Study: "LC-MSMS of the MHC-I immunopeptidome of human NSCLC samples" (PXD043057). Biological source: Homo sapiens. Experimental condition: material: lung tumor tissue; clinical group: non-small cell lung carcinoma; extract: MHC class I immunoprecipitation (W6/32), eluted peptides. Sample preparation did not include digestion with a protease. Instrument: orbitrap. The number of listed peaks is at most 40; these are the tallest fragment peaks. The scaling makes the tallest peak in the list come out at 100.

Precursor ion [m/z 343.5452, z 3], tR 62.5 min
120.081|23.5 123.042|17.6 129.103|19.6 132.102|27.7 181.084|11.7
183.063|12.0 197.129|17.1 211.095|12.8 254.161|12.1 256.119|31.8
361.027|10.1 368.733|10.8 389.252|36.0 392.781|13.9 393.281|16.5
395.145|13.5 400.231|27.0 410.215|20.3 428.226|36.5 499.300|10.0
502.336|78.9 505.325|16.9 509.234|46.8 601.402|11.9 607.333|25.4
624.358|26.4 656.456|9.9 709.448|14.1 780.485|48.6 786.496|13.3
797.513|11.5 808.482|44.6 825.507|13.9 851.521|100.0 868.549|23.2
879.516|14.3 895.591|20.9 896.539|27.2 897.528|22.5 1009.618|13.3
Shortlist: {"RPSSVLRTL": "near certain, 99%"}
Modified residues: none
Molecular formula: C44H81N15O13
Calculated monoisotopic mass: 1027.6138 Da
Source protein: Protein DEPP1 (DEPP1, Q9NTK1)
Location: 194-202
Neutral mass: 1027.614 Da
Marked peaks: 132.102 is y(1), 389.252 is y(3), 502.336 is y(4), 601.402 is y(5), 254.161 is b(2), 428.226 is b(4), 897.528 is b(8), 410.215 is b(4)-H2O, 879.516 is b(8)-H2O, 400.231 is a(4)